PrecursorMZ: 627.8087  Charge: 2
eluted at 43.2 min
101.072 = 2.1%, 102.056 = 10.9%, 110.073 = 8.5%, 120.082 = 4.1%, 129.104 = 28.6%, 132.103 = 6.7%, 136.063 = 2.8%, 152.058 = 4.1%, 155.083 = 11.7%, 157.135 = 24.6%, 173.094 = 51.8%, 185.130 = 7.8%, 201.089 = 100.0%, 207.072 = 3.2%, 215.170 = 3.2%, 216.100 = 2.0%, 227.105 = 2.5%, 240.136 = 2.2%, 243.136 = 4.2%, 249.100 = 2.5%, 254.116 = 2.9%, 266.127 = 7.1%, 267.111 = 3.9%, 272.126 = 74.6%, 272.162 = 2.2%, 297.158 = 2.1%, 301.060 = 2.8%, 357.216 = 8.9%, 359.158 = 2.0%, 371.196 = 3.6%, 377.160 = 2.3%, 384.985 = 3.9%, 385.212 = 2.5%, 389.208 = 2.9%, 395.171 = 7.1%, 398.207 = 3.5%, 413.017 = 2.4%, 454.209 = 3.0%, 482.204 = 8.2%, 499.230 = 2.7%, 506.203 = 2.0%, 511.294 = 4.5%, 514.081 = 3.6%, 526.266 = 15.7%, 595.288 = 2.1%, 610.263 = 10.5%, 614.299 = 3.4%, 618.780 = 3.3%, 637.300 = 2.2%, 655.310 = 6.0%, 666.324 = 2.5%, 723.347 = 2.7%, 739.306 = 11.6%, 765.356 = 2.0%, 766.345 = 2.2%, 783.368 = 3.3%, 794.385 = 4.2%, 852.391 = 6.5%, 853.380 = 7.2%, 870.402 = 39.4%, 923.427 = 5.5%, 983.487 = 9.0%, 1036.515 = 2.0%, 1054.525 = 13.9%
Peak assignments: {"immonium Q": 101.072, "immonium E": 102.056, "immonium H": 110.073, "y1": 132.103, "internal AI-CO": 157.135, "a2": 173.094, "internal AI": 185.130, "b2": 201.089, "internal SQ": 216.100, "y2-H2O": 243.136, "internal EH-H2O": 249.100, "b3-H2O": 254.116, "internal HQ": 266.127, "internal EH": 267.111, "b3": 272.126, "internal AIS": 272.162, "a4": 357.216, "y3-H2O": 371.196, "internal QEH-H2O": 377.160, "b4": 385.212, "y3": 389.208, "internal QEH": 395.171, "internal SQEH": 482.204, "y4": 526.266, "y5-H2O": 637.300, "y5": 655.310, "y6-H2O": 765.356, "y6-NH3": 766.345, "y6": 783.368, "y7-H2O": 852.391, "y7-NH3": 853.380, "y7": 870.402, "y8": 983.487, "y9-H2O": 1036.515, "y9": 1054.525}
Rank 1: AEAISQEHQEL
Certainty: very high
Other contenders: none
Calculated monoisotopic mass: 1253.5888 Da | Error: +11.2 ppm | Share of listed intensity explained: 76% | Cleavages seen: 8 of 10 | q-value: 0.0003 | Organism: Homo sapiens | Stretches of unproven order: A1-E2, Q9-E10

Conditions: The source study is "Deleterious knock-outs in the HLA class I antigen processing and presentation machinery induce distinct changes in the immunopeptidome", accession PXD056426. Organism of origin: Homo sapiens. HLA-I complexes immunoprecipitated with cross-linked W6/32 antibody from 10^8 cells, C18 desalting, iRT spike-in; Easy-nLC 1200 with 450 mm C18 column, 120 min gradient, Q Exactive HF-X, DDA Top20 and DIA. No digest: the peptides were measured without adding a protease. Frag. method: HCD.